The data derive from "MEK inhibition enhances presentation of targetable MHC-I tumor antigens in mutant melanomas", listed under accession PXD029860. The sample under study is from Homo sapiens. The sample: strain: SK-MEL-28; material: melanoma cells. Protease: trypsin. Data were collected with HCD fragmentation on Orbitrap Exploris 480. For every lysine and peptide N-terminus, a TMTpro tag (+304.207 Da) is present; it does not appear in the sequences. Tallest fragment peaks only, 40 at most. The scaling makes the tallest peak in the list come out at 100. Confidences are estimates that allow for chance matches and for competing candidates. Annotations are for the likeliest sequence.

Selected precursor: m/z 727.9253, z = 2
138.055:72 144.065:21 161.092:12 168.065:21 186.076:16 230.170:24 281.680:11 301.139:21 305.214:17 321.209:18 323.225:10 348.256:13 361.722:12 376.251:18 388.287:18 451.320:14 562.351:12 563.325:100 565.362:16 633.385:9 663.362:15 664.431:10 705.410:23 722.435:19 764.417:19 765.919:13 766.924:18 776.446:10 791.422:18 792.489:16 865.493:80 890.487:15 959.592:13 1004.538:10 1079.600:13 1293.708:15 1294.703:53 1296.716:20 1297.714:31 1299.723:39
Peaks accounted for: 451.320 -> y1 | 565.362 -> y2 | 664.431 -> y3 | 792.489 -> y5 | 1079.600 -> y8 | 376.251 -> b1 | 663.362 -> b4 | 791.422 -> b6 | 890.487 -> b7 | 1004.538 -> b8 | 348.256 -> a1 | 305.214 -> tag ion
Potential peptides:
- ASAEGAVNK (0.99)
PTMs: only the fixed ones
Monoisotopic mass: 1453.8386 Da
Precursor mass error: -1.7 ppm
Intensity explained: 19%
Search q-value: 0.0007
Precursor neutral mass: 1453.836 Da
Peptide ends: one end was not made by the enzyme
Residues the ladder does not order: S2-E4, G5-A6